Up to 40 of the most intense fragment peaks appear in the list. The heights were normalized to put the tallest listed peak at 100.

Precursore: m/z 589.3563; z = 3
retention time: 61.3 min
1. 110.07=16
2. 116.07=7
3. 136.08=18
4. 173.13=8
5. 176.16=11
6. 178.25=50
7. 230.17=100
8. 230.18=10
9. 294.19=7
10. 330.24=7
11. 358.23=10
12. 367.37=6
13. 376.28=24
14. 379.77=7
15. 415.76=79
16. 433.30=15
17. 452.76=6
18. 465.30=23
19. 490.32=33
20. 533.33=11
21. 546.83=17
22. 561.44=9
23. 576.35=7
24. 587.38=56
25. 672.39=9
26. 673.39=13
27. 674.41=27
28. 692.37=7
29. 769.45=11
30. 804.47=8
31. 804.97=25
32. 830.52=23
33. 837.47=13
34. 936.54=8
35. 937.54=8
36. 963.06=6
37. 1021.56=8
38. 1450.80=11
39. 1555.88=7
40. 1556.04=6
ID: [+229.1629]-QK[+229.1629]DVYSPGGK[+229.1629]
Match probability: 99%
Modified residues: a TMT 6/10/11-plex tag on the N-terminus, a TMT 6/10/11-plex tag on K2 and a TMT 6/10/11-plex tag on K10; Monoisotopic mass: 1765.0343 Da; Precursor error: +7.2 ppm; Share of listed intensity explained: 64%; Bonds covered: 8 of 9; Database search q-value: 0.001; Taxon: Desulfitobacterium hafniense; Residues the ladder does not order: K2-D3
Explained peaks: [(230.17, "whole tag"), (415.76, "b3 2+"), (587.38, "y4"), (490.32, "y3"), (674.41, "y5"), (376.28, "y1"), (830.52, "b3"), (465.30, "b4 2+"), (136.08, "Imm-Y"), (546.83, "b5 2+"), (433.30, "y2"), (837.47, "y6"), (358.23, "b1"), (937.54, "y7 iso1"), (936.54, "y7"), (294.19, "y4 2+"), (330.24, "a1")]

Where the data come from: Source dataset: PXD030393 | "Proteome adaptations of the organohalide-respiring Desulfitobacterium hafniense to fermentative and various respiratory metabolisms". The sample analysed here came from Desulfitobacterium hafniense DCB-2. Recorded for this sample: strain: DCB-2; material: cells; extract: OFF-Gel peptide fraction; fraction: 11. Proteolysis: trypsin. The measurements used Orbitrap Fusion Lumos as the mass spectrometer and HCD for fragmentation.